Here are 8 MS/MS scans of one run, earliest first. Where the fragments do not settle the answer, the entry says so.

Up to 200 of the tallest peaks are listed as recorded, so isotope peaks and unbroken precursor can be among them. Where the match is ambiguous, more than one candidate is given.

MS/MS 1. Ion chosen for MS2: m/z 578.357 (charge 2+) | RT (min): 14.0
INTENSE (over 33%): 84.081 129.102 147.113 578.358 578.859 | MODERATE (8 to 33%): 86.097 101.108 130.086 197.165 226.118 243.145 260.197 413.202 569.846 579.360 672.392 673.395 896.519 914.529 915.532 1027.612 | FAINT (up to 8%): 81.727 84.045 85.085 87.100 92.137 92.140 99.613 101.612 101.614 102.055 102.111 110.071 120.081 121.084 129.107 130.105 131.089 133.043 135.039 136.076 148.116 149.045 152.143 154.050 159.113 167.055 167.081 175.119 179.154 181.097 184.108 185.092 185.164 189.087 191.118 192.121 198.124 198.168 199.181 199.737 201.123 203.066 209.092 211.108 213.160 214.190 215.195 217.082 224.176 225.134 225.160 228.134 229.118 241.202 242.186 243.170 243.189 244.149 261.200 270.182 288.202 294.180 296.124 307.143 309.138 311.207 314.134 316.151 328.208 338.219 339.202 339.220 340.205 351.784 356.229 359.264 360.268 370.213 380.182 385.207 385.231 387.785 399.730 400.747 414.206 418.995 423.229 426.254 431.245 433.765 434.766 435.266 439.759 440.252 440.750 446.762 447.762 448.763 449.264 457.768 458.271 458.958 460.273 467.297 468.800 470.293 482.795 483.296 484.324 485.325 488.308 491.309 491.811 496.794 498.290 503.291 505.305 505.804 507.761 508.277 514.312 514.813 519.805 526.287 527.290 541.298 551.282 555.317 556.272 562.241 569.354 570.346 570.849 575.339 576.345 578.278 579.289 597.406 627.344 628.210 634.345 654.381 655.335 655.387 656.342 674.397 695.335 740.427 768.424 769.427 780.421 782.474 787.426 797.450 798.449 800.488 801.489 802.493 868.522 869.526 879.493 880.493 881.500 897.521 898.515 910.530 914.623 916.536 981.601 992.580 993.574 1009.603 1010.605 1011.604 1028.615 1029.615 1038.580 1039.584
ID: unknown

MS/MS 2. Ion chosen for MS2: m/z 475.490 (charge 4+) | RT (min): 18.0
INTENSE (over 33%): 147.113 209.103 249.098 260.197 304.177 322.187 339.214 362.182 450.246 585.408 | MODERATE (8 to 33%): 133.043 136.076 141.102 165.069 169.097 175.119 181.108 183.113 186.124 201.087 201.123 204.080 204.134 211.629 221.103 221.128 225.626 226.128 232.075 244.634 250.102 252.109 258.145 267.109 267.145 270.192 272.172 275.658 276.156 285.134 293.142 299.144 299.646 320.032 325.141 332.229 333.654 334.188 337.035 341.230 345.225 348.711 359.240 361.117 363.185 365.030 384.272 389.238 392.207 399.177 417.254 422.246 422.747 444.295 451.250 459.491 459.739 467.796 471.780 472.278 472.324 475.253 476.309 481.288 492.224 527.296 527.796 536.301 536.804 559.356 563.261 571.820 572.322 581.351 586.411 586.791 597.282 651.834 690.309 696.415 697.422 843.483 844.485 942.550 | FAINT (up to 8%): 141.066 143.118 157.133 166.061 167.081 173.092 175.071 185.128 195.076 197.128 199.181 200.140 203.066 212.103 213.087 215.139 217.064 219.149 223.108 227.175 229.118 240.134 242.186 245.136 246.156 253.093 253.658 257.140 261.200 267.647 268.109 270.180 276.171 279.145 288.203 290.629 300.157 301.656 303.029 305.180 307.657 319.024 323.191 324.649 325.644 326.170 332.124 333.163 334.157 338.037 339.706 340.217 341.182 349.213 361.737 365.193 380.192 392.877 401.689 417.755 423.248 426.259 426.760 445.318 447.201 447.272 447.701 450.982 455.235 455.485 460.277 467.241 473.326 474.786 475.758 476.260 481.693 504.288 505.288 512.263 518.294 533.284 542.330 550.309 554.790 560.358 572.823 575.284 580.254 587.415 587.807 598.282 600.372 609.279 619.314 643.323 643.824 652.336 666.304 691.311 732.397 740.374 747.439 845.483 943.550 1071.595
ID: HALQM(+15.99)C(+57.02)AEVFHNLK(+57.02)K
Certainty: 60%
Could also be: HALQM(+15.99)C(+57.02)AEVFHNLKK(+57.02) [15%]
Positional isomers that this scan does not fully resolve.
Ion assignments, assuming the first:
147.113 → y1
332.229 → y2
445.318 → y3
559.356 → y4
696.415 → y5
348.711 → y5^2+
843.483 → y6
422.246 → y6^2+
942.550 → y7
471.780 → y7^2+
1071.595 → y8
536.301 → y8^2+
571.820 → y9^2+
651.834 → y10^2+
209.103 → b2
322.187 → b3
450.246 → b4
225.626 → b4^2+
597.282 → b5
299.144 → b5^2+
542.330 → y4-NH3
527.296 → y8-H2O^2+
643.323 → y10-NH3^2+
304.177 → b3-H2O
533.284 → b5-CH4SO
580.254 → b5-NH3
290.629 → b5-NH3^2+
181.108 → a2
459.491 → prec-CH4SO^4+
300.157 → internal AEV
361.117 → internal C(+57.02)AE
365.193 → internal HNL
399.177 → internal FHN
512.263 → internal FHNL
550.309 → internal HNLK(+57.02)
133.043 → imm(C(cam))
226.128 → b4^2+ isotope
299.646 → b5^2+ isotope
305.180 → b3-H2O isotope
323.191 → b3 isotope
349.213 → y5^2+ isotope
422.747 → y6^2+ isotope
423.248 → y6^2+ 2nd isotope
451.250 → b4 isotope
459.739 → prec-CH4SO^4+ isotope
527.796 → y8-H2O^2+ isotope
536.804 → y8^2+ isotope
560.358 → y4 isotope
572.322 → y9^2+ isotope
572.823 → y9^2+ 2nd isotope
598.282 → b5 isotope
643.824 → y10-NH3^2+ isotope
652.336 → y10^2+ isotope
697.422 → y5 isotope
844.485 → y6 isotope
845.483 → y6 2nd isotope
943.550 → y7 isotope

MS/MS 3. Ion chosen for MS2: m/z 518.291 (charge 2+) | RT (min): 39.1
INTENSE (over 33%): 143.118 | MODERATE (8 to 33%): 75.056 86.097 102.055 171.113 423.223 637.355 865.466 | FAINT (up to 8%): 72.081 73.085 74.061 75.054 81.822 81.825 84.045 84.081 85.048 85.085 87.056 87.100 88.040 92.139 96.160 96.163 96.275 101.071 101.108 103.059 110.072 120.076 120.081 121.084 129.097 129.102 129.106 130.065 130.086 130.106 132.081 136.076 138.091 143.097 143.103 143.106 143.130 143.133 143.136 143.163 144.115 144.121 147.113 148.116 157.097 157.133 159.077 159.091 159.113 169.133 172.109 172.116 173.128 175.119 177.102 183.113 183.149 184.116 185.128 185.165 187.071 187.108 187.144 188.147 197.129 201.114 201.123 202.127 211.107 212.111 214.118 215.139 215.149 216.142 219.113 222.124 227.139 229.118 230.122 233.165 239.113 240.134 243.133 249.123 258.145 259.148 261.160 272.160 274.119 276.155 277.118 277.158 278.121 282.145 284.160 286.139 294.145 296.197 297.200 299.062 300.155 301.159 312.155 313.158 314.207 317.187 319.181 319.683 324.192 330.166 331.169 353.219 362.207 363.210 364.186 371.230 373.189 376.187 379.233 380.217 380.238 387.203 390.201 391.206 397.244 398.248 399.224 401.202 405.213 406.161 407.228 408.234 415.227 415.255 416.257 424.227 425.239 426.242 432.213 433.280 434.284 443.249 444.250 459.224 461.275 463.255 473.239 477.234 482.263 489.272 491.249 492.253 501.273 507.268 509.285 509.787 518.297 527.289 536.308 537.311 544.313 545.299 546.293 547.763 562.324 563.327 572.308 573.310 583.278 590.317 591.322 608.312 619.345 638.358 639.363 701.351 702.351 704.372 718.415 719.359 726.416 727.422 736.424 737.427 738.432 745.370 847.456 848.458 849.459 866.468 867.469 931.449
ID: unidentified

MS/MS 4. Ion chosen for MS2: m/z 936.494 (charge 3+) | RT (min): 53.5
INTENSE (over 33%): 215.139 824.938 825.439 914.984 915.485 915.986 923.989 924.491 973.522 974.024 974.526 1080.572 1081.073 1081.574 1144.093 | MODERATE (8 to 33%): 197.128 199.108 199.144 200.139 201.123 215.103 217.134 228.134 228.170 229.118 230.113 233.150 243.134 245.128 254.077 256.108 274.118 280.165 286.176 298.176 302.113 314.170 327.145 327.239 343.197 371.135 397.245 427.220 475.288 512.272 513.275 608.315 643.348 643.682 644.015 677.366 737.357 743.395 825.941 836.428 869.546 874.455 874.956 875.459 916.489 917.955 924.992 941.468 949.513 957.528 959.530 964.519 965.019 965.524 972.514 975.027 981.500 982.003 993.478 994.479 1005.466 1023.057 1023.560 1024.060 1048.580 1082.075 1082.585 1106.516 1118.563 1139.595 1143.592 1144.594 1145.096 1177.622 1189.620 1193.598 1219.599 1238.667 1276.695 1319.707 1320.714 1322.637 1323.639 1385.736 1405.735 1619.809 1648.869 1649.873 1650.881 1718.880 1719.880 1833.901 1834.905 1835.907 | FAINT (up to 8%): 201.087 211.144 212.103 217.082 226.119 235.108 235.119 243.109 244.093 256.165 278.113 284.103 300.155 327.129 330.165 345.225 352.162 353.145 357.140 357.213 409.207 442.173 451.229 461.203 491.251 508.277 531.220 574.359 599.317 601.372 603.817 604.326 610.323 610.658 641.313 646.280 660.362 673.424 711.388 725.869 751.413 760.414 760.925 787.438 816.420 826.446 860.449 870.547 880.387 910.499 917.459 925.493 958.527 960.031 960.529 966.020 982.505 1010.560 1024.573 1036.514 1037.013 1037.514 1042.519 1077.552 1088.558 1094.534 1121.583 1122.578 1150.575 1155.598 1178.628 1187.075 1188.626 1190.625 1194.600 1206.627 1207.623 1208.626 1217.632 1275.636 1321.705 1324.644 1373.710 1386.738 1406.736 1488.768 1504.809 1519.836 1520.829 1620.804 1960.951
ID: VVKPFTDANPHITVEPTVVDWSAALT
Certainty: 90%
Modifications: none; Calculated monoisotopic mass: 2806.4541 Da; Source protein: Extracellular solute-binding protein family 1 (Cthe_1020, A3DE73)
Ion assignments:
233.150 → y2
1488.768 → y14
199.144 → b2
327.239 → b3
787.438 → b7
972.514 → b9
1206.627 → b11
603.817 → b11^2+
1319.707 → b12
660.362 → b12^2+
1519.836 → b14
760.414 → b14^2+
1648.869 → b15
824.938 → b15^2+
923.989 → b17^2+
973.522 → b18^2+
1023.057 → b19^2+
1080.572 → b20^2+
215.139 → y2-H2O
286.176 → y3-H2O
357.213 → y4-H2O
1188.626 → b11-H2O
751.413 → b14-H2O^2+
816.420 → b15-NH3^2+
914.984 → b17-H2O^2+
964.519 → b18-H2O^2+
1178.628 → a11
212.103 → internal SAA-H2O
230.113 → internal SAA
256.165 → internal AAL
280.165 → internal PTV-H2O
298.176 → internal PTV
314.170 → internal VVD
330.165 → internal TVE
343.197 → internal SAAL
397.245 → internal PTVV
427.220 → internal TVEP
461.203 → internal PFTD
512.272 → internal PTVVD
646.280 → internal PFTDAN
677.366 → internal PHITVE
513.275 → internal PTVVD isotope
825.439 → b15^2+ isotope
825.941 → b15^2+ 2nd isotope
826.446 → b15^2+ 3rd isotope
915.485 → b17-H2O^2+ isotope
915.986 → b17-H2O^2+ 2nd isotope
916.489 → b17-H2O^2+ 3rd isotope
924.491 → b17^2+ isotope
924.992 → b17^2+ 2nd isotope
925.493 → b17^2+ 3rd isotope
965.019 → b18-H2O^2+ isotope
965.524 → b18-H2O^2+ 2nd isotope
966.020 → b18-H2O^2+ 3rd isotope
974.024 → b18^2+ isotope
974.526 → b18^2+ 2nd isotope
975.027 → b18^2+ 3rd isotope
1023.560 → b19^2+ isotope
1024.060 → b19^2+ 2nd isotope
1081.073 → b20^2+ isotope
1081.574 → b20^2+ 2nd isotope
1082.075 → b20^2+ 3rd isotope
1189.620 → b11-H2O isotope
1190.625 → b11-H2O 2nd isotope
1207.623 → b11 isotope
1208.626 → b11 2nd isotope
1320.714 → b12 isotope
1520.829 → b14 isotope
1649.873 → b15 isotope
1650.881 → b15 2nd isotope

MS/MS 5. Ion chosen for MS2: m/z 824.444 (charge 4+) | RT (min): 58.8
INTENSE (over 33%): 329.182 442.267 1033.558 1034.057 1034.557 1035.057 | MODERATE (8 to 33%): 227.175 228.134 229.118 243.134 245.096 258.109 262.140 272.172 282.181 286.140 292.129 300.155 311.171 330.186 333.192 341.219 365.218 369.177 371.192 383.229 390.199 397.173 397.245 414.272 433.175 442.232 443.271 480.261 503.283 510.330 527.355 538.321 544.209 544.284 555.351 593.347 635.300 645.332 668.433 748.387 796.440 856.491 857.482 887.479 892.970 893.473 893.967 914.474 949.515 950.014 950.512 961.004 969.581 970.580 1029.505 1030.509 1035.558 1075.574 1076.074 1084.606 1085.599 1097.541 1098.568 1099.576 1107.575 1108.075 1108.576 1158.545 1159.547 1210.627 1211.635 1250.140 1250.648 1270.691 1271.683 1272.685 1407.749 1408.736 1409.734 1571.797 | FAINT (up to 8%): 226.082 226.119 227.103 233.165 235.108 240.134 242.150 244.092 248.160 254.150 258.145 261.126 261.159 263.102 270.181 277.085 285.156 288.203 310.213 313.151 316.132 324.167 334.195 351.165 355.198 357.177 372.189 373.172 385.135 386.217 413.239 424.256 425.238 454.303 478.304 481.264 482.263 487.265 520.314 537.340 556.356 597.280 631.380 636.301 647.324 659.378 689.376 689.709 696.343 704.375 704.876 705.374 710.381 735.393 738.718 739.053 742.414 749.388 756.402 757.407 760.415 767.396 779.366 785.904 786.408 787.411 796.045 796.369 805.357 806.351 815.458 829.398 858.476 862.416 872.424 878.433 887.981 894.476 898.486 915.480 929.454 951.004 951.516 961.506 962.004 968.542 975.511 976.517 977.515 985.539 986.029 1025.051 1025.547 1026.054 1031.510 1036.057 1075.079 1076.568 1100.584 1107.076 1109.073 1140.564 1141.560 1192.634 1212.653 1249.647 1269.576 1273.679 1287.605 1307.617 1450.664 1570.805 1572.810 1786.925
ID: LTNLLLEN(+0.98)GIM(+15.99)PAITLYHWDLPQKLQDK
Certainty: 15%
Could also be: LTNLLLENGIM(+15.99)PAITLYHWDLPQKLQDK selected as M+1 [15%]
Ion assignments, assuming the first:
262.140 → y2
390.199 → y3
503.283 → y4
631.380 → y5
856.491 → y7
969.581 → y8
1084.606 → y9
1270.691 → y10
1407.749 → y11
704.375 → y11^2+
1570.805 → y12
785.904 → y12^2+
892.970 → y14^2+
949.515 → y15^2+
1033.558 → y17^2+
689.376 → y17^3+
1107.076 → y18^2+
1249.647 → y21^2+
329.182 → b3
442.267 → b4
555.351 → b5
668.433 → b6
372.189 → y3-H2O
373.172 → y3-NH3
742.414 → y6-NH3
976.517 → y16-NH3^2+
1025.051 → y17-NH3^2+
1075.079 → y18-CH4SO^2+
1098.568 → y18-NH3^2+
311.171 → b3-H2O
424.256 → b4-H2O
425.238 → b4-NH3
537.340 → b5-H2O
538.321 → b5-NH3
414.272 → a4
527.355 → a5
282.181 → internal PAI
286.140 → internal N(+0.98)GI
316.132 → internal M(+15.99)PA
341.219 → internal NLL
357.177 → internal LQD
383.229 → internal PAIT
433.175 → internal N(+0.98)GIM(+15.99)
454.303 → internal NLLL
659.378 → internal PAITLY
710.381 → internal PQKLQD
330.186 → b3 isotope
443.271 → b4 isotope
556.356 → b5 isotope
689.709 → y17^3+ isotope
704.876 → y11^2+ isotope
705.374 → y11^2+ 2nd isotope
786.408 → y12^2+ isotope
893.473 → y14^2+ isotope
893.967 → y14^2+ 2nd isotope
894.476 → y14^2+ 3rd isotope
950.014 → y15^2+ isotope
950.512 → y15^2+ 2nd isotope
970.580 → y8 isotope
1025.547 → y17-NH3^2+ isotope
1026.054 → y17-NH3^2+ 2nd isotope
1034.057 → y17^2+ isotope
1034.557 → y17^2+ 2nd isotope
1035.057 → y17^2+ 3rd isotope
1075.574 → y18-CH4SO^2+ isotope
1076.074 → y18-CH4SO^2+ 2nd isotope
1076.568 → y18-CH4SO^2+ 3rd isotope
1250.140 → y21^2+ isotope
1250.648 → y21^2+ 2nd isotope
1571.797 → y12 isotope
1572.810 → y12 2nd isotope

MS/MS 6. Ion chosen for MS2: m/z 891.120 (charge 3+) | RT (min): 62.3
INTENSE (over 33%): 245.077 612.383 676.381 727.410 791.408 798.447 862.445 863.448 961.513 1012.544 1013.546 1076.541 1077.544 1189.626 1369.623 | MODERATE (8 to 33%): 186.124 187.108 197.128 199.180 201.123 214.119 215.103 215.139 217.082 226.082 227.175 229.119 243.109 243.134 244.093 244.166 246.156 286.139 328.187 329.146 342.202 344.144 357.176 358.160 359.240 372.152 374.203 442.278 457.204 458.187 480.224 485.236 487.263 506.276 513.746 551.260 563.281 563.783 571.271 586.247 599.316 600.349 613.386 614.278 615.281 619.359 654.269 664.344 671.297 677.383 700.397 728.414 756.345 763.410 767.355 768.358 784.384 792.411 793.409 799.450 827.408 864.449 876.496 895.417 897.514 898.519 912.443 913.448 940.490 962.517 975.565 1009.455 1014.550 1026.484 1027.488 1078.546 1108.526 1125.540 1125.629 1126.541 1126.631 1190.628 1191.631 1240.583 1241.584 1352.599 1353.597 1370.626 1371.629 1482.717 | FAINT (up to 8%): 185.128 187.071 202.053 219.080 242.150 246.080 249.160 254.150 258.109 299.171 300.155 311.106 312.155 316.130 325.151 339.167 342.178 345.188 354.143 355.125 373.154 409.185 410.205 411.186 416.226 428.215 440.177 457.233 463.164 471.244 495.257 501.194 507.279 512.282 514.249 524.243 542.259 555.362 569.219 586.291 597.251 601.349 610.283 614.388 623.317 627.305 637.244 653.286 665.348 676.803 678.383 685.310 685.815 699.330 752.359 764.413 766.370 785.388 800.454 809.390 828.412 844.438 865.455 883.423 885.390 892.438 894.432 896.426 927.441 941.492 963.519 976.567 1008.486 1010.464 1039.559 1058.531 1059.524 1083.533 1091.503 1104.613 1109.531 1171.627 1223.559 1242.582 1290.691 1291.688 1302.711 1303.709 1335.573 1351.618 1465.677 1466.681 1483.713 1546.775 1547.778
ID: IENREGVQN(+0.98)IDEIINAADGIM(+15.99)IAR
Certainty: 45%
Could also be: IENREGVQNIDEIIN(+0.98)AADGIM(+15.99)IAR [20%]; IEN(+0.98)REGVQNIDEIINAADGIM(+15.99)IAR [10%]; IENREGVQ(+0.98)NIDEIINAADGIM(+15.99)IAR [10%]
Source protein: Pyruvate kinase (pyk, F4LWJ6)
Ion assignments, assuming the first:
246.156 → y2
359.240 → y3
506.276 → y4
619.359 → y5
676.381 → y6
791.408 → y7
862.445 → y8
243.134 → b2
357.176 → b3
1083.533 → b20^2+
442.278 → y4-CH4SO
555.362 → y5-CH4SO
612.383 → y6-CH4SO
727.410 → y7-CH4SO
798.447 → y8-CH4SO
844.438 → y8-H2O
339.167 → b3-H2O
215.139 → a2
244.093 → internal ADG
258.109 → internal AAD
286.139 → internal EGV
299.171 → internal INA
344.144 → internal N(+0.98)ID
358.160 → internal IDE
372.152 → internal NAAD
471.244 → internal IDEI
373.154 → internal NAAD isotope
507.279 → y4 isotope
613.386 → y6-CH4SO isotope
614.388 → y6-CH4SO 2nd isotope
677.383 → y6 isotope
678.383 → y6 2nd isotope
728.414 → y7-CH4SO isotope
792.411 → y7 isotope
793.409 → y7 2nd isotope
799.450 → y8-CH4SO isotope
800.454 → y8-CH4SO 2nd isotope
863.448 → y8 isotope
864.449 → y8 2nd isotope
865.455 → y8 3rd isotope

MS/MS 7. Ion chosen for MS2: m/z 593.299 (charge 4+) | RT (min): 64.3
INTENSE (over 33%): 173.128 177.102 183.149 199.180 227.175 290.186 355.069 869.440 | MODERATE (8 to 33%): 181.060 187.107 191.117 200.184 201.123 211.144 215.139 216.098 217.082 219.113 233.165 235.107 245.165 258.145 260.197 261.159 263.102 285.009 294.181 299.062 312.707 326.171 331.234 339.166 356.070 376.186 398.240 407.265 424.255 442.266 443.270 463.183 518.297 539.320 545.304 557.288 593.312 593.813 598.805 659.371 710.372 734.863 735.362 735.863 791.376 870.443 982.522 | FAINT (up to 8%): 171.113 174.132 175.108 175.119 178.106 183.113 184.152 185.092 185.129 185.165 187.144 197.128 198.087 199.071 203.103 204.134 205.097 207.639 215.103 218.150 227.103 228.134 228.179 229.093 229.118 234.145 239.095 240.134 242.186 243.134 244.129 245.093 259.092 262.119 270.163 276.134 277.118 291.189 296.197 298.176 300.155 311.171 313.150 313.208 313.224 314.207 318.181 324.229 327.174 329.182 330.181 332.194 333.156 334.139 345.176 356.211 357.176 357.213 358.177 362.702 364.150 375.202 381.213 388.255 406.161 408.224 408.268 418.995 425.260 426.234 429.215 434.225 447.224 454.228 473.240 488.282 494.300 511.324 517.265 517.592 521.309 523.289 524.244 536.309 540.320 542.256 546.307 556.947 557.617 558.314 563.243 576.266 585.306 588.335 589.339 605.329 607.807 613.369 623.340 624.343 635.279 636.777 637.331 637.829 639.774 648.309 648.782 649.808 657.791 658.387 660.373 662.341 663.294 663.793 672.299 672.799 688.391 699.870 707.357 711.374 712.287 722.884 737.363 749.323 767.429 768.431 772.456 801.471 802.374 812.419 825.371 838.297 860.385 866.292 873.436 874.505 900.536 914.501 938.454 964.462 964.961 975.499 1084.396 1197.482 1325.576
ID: no confident match

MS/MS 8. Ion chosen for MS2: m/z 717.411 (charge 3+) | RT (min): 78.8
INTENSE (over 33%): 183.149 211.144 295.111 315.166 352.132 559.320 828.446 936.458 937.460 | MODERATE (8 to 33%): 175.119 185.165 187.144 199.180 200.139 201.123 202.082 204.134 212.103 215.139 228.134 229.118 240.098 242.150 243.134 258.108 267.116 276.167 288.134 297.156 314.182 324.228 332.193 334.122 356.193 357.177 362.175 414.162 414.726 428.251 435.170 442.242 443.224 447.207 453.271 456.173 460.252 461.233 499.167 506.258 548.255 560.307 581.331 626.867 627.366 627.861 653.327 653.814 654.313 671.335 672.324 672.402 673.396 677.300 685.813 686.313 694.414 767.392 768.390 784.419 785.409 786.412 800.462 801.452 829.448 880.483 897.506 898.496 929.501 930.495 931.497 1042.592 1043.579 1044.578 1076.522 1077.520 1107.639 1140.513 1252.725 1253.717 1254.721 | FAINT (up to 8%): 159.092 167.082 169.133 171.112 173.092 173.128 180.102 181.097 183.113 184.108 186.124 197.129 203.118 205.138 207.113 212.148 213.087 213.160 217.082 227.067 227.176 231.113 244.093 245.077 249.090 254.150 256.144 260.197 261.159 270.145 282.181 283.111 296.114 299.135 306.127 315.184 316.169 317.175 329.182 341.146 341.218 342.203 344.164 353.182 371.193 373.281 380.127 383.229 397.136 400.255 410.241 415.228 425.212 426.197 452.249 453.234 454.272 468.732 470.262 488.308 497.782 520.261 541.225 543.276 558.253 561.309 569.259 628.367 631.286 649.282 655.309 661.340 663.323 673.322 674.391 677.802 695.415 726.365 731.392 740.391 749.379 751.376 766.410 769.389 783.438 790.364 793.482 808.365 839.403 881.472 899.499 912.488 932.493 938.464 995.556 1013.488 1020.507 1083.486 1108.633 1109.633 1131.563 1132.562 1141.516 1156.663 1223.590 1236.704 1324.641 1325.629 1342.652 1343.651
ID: ISNIQDILPLLEQIVQQGK selected as M+1
Certainty: 85%
Modifications: none; Calculated monoisotopic mass: 2148.2154 Da; Source protein: Chaperonin GroEL (groEL, P48212)
Ion assignments:
204.134 → y2
332.193 → y3
460.252 → y4
559.320 → y5
672.402 → y6
800.462 → y7
929.501 → y8
1042.592 → y9
1252.725 → y11
626.867 → y11^2+
201.123 → b2
315.166 → b3
428.251 → b4
671.335 → b6
784.419 → b7
897.506 → b8
1107.639 → b10
186.124 → y2-H2O
314.182 → y3-H2O
442.242 → y4-H2O
443.224 → y4-NH3
783.438 → y7-NH3
183.113 → b2-H2O
297.156 → b3-H2O
410.241 → b4-H2O
653.327 → b6-H2O
654.313 → b6-NH3
766.410 → b7-H2O
767.392 → b7-NH3
880.483 → b8-NH3
173.128 → a2
400.255 → a4
324.228 → internal ILP
341.218 → internal QIV
342.203 → internal DIL
353.182 → internal LEQ-H2O
356.193 → internal NIQ
357.177 → internal IQD
371.193 → internal LEQ
453.271 → internal PLLE
470.262 → internal IQDI
581.331 → internal PLLEQ
694.414 → internal PLLEQI
205.138 → y2 isotope
315.184 → y3-H2O isotope
316.169 → b3 isotope
317.175 → b3 2nd isotope
454.272 → internal PLLE isotope
627.366 → y11^2+ isotope
627.861 → y11^2+ 2nd isotope
628.367 → y11^2+ 3rd isotope
695.415 → internal PLLEQI isotope
768.390 → b7-NH3 isotope
769.389 → b7-NH3 2nd isotope
1108.633 → b10 isotope
1109.633 → b10 2nd isotope

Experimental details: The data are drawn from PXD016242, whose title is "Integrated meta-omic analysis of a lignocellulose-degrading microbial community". Sample details: organism: SEM1b microbial consortium (Ruminiclostridium thermocellum, Coprothermobacter proteolyticus, Methanothermobacter thermautotrophicus and others); material: cells from culture; medium: spruce cellulose medium; time: 23 h. Enzyme used for proteolysis: trypsin. Spectra were acquired by HCD fragmentation; the instrument was Q Exactive.